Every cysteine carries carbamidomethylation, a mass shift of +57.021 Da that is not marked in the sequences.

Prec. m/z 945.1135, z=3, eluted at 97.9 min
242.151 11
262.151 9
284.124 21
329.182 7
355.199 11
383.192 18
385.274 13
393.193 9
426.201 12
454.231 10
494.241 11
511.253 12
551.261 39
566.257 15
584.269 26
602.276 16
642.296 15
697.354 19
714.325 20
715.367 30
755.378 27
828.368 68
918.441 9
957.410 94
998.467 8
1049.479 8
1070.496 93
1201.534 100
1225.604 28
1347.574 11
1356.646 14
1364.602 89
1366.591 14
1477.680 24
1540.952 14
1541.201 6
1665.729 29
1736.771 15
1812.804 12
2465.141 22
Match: EGGLSSAIPGEVAGMLYMLENYGTMSR (prob. 99%)
Chemical formula: C121H193N31O41S3 | Precursor error: +1.9 ppm | Bonds covered: 17 of 26 | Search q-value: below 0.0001 | Neutral mass: 2832.319 Da
Assignments: [(262.151, "y2"), (284.124, "int. PGE"), (383.192, "int. PGEV"), (393.193, "y3"), (426.201, "b5-18"), (454.231, "int. PGEVA"), (494.241, "y4"), (511.253, "int. PGEVAG"), (551.261, "y5"), (584.269, "b7-18"), (602.276, "b7"), (697.354, "b8-18"), (714.325, "y6"), (715.367, "b8"), (828.368, "y7"), (918.441, "y16^2"), (957.410, "y8"), (998.467, "b11"), (1070.496, "y9"), (1201.534, "y10"), (1225.604, "b14"), (1347.574, "y11-17"), (1356.646, "b15"), (1364.602, "y11"), (1477.680, "y12"), (1665.729, "y14"), (1736.771, "y15")]

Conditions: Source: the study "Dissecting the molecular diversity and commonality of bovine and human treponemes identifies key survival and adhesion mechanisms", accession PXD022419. The sample: organism: Treponema phagedenis; material: cell pellet. The proteins had been digested by trypsin. Acquisition instrument: Q Exactive.